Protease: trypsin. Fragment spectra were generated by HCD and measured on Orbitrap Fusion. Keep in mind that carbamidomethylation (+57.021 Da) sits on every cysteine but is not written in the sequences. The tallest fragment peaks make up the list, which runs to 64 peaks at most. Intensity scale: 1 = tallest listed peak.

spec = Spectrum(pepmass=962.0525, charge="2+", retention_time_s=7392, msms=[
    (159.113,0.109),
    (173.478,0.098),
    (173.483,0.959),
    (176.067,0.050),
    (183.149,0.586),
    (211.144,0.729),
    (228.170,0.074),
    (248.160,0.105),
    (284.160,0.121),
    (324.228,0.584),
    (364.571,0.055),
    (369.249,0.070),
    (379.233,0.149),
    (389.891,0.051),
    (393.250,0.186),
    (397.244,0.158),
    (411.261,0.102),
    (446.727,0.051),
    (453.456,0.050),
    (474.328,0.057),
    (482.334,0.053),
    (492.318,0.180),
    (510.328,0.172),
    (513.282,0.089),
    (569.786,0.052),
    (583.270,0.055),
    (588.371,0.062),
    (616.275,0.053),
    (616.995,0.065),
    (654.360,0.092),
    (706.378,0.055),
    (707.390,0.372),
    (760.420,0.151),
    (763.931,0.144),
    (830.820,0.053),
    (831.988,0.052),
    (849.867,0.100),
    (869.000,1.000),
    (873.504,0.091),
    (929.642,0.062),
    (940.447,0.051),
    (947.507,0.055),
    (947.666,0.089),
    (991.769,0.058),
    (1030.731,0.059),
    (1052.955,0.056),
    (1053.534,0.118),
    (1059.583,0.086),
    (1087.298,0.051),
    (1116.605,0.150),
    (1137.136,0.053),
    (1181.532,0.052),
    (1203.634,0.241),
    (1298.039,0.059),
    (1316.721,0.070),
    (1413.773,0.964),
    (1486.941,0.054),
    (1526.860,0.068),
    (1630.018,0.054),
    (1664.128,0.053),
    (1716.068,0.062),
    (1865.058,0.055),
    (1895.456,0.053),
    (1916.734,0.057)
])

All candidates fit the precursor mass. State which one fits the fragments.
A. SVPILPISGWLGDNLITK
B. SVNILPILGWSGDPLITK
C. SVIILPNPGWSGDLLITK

Option A. Series b and y, matched ions: 17 for A, 3 for B and 3 for C.

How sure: 0.99
Interpreted peaks:
869.00 → y16^2
1413.77 → y13
211.14 → int. PI
183.15 → int. PI-CO
324.23 → int. PIL
707.39 → y13^2
1203.63 → y11
492.32 → b5-H2O
510.33 → b5
397.24 → b4
760.42 → y7
1116.61 → y10
379.23 → b4-H2O
763.93 → y14^2
284.16 → b3
159.11 → a2
248.16 → y2
411.26 → int. LPIS
654.36 → int. PISGWL
873.50 → y8
1059.58 → y9
1316.72 → y12
369.25 → a4
1526.86 → y14
588.37 → y5
474.33 → y4
482.33 → a5